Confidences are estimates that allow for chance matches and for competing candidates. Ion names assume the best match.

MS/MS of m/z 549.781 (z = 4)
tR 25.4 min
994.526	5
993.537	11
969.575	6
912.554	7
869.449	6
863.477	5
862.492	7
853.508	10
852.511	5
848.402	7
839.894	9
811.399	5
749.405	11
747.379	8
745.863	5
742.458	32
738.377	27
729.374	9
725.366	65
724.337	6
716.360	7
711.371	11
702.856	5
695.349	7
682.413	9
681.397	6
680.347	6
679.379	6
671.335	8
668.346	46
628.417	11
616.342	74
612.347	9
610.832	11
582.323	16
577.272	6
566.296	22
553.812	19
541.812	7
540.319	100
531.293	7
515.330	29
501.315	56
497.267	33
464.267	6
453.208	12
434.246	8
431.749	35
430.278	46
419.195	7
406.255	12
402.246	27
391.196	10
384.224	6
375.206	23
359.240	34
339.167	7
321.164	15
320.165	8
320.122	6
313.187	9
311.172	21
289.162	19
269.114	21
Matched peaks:
* 359.240 = y3
* 375.206 = b7(2+)
* 430.278 = y4
* 431.749 = b8(2+)
* 497.267 = b9(2+)
* 501.315 = y5
* 553.812 = b10(2+)
* 582.323 = b11(2+)
* 610.832 = b12(2+)
* 612.347 = b6
* 616.342 = y6
* 668.346 = b13(2+)
* 716.360 = b14-H2O(2+)
* 725.366 = b14(2+)
* 729.374 = y7-H2O
* 747.379 = y7
* 749.405 = b7
* 839.894 = b16-NH3(2+)
* 848.402 = b16(2+)
* 862.492 = b8
* 993.537 = b9
Best hit: RLAVGDHLMLGGDNMDAALAR
Chance of being right: 99%
Share of listed intensity explained: 49%
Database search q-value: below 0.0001
Organism: Myxococcus xanthus
Order not fixed by the main ion series: R1-D6, L19-R21

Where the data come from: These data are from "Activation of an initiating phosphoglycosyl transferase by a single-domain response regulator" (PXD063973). Sample species: Myxococcus xanthus DK 1622. Conditions of this sample: strain: DK1622 background; material: cells. Digestion enzyme: trypsin. Which instrument and fragmentation? Orbitrap Exploris 480 and HCD.